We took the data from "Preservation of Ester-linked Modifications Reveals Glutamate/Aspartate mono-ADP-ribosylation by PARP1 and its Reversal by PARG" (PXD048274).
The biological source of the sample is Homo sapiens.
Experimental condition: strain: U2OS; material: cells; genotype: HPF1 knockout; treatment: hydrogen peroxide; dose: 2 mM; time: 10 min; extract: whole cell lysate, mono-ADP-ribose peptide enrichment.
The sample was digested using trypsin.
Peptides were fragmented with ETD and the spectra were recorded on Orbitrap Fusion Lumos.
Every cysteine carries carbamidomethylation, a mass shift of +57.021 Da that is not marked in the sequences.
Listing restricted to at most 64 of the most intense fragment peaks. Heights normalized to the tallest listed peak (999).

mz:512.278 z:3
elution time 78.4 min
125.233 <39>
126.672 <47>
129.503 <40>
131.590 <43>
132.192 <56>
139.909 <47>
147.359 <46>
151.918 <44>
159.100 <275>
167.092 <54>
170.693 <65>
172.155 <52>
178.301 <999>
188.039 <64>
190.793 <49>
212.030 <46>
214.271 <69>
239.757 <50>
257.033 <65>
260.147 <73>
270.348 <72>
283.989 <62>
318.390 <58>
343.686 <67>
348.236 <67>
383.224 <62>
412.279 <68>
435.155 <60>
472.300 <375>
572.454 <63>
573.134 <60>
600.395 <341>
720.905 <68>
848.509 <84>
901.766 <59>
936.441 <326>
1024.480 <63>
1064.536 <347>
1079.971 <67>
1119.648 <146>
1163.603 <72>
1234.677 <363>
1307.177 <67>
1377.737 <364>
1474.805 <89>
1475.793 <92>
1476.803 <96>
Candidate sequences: {"AVDDGVNTFKVLTR": "probable, 90%"}
Modified residues: none | Elemental formula: C67H111N19O22 | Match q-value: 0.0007 | Protein match: T-complex protein 1 subunit theta (CCT8, P50990) | Organism: Homo sapiens | Precursor neutral mass: 1533.812 Da | Stretches of unproven order: A1-N7, T8-F9
Identified fragments:
159.100,z1
260.147,z2
472.300,z4
600.395,z5
848.509,z7
936.441,c9
1064.536,c10
1163.603,c11
1377.737,c13
1119.648,z10+H
1234.677,z11+H